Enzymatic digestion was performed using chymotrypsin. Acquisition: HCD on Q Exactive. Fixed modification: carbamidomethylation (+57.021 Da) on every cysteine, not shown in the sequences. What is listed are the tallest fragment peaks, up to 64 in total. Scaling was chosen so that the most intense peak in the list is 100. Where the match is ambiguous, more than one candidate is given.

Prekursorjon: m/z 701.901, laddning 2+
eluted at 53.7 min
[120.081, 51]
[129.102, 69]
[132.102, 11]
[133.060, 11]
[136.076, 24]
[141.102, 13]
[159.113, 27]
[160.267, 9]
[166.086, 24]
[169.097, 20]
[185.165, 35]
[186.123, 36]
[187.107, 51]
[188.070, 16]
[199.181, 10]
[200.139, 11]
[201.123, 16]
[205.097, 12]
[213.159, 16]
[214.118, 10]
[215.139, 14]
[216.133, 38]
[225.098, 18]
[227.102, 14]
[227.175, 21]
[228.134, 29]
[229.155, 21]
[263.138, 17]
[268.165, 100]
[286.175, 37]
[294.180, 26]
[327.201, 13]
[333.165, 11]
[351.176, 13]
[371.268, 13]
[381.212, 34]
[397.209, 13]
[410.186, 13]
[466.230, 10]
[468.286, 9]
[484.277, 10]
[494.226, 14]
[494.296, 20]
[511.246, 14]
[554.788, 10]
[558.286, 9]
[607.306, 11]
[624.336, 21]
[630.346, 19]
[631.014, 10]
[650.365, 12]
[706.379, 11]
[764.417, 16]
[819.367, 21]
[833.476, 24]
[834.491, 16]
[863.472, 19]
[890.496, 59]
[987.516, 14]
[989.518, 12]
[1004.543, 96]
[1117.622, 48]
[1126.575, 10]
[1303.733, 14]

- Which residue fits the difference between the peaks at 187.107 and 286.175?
  Observed 99.068, residue mass 99.068, matched to valine (V).

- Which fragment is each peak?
  268.165 b3-H2O; 1004.543 y9; 890.496 y8; 187.107 b2; 120.081 imm. F; 1117.622 y10; 216.133 internal SK; 286.175 b3; 185.165 internal VI-CO; 381.212 y3; 228.134 internal IN; 159.113 a2; 294.180 y2; 166.086 y1; 833.476 y7; 227.175 internal II; 494.296 y4; 169.097 b2-H2O; 201.123 internal IS; 213.159 internal VI; 227.102 internal PE; 1303.733 y12; 987.516 y9-NH3; 327.201 internal VIN; 397.209 internal GPEI; 200.139 internal IN-CO; 199.181 internal II-CO

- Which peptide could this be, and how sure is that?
  VSVINGPEIISKF
Probability: 99%
Other contenders: none

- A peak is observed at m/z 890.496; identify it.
  The ion y8 gives the peak at m/z 890.496; it corresponds to the last 8 residues (GPEIISKF), charge 1+.